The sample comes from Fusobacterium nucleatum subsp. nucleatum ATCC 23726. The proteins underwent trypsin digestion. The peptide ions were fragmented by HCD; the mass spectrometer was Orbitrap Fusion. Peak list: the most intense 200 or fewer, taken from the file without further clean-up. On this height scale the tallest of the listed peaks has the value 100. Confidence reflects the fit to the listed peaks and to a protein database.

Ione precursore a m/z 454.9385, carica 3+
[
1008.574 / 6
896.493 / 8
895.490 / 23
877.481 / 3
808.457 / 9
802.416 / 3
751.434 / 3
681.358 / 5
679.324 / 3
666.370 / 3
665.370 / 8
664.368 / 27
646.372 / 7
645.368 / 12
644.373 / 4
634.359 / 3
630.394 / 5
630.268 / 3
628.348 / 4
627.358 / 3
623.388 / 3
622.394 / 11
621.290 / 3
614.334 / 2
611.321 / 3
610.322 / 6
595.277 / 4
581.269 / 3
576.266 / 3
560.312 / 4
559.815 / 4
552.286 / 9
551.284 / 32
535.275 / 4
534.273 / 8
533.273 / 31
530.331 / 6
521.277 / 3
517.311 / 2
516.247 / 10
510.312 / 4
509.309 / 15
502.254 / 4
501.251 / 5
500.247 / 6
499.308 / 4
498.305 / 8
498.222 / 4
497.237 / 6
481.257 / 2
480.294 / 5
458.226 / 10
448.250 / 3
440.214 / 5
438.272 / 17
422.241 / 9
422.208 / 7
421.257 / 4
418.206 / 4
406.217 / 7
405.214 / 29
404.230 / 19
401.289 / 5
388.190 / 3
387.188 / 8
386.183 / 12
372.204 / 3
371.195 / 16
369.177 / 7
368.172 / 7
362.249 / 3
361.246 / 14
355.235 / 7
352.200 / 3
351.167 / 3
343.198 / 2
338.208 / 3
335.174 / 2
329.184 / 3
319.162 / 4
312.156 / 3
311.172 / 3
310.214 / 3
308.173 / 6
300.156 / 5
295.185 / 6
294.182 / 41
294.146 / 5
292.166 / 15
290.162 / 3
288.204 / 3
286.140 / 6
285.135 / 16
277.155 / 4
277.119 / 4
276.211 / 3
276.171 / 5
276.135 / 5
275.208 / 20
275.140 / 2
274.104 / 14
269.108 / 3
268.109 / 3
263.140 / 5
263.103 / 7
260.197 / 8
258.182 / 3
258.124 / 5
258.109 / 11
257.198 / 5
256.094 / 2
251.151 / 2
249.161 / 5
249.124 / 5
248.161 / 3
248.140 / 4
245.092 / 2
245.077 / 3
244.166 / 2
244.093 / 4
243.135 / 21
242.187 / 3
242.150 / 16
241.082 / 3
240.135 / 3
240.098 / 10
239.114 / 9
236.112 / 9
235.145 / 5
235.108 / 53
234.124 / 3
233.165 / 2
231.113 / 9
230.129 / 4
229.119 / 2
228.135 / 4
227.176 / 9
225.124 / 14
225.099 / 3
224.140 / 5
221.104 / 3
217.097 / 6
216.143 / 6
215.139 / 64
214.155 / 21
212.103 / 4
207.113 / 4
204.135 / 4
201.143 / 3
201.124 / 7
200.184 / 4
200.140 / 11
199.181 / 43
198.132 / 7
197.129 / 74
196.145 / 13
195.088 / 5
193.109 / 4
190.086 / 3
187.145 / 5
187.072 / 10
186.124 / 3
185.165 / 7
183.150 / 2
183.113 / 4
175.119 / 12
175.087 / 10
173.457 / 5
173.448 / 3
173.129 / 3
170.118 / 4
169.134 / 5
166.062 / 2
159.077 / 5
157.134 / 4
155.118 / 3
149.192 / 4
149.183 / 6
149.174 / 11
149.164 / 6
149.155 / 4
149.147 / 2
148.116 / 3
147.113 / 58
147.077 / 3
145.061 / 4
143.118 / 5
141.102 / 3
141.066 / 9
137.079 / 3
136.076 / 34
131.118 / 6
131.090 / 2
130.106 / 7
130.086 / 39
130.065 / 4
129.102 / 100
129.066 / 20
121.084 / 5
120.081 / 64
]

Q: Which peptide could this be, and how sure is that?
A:
#1 IIQISGELAYKK: near certain, 99%

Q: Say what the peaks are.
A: 129.102 y1-H2O | 130.086 y1-NH3 | 130.106 y1-H2O isotope | 131.090 y1-NH3 isotope | 136.076 imm Y | 137.079 imm Y isotope | 147.113 y1 | 148.116 y1 isotope | 199.181 a2 | 200.184 a2 isotope | 227.176 b2 | 256.094 internal-SGE-H2O | 257.198 y2-H2O | 258.182 y2-NH3 | 274.104 internal-SGE | 275.208 y2 | 276.211 y2 isotope | 300.156 internal-GEL | 311.172 internal-QIS-H2O | 329.184 internal-QIS | 338.208 b3-NH3 | 355.235 b3 | 371.195 internal-GELA | 387.188 internal-ISGE | 388.190 internal-ISGE isotope | 438.272 y3 | 448.250 y8++ | 509.309 y4 | 510.312 y4 isotope | 559.815 y10-H2O++ | 560.312 y10-H2O++ isotope | 622.394 y5 | 751.434 y6 | 808.457 y7 | 877.481 y8-H2O | 895.490 y8 | 896.493 y8 isotope | 1008.574 y9

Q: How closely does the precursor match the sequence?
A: Compared with the calculated m/z (454.9379), the error amounts to +1.3 ppm.

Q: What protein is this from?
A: N-acetylmuramoyl-L-alanine amidase (amiD3, D5RBU0), residues 204 to 215.

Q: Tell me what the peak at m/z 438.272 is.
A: The peak at m/z 438.272 is y3: the last 3 residues (YKK), charge 1+.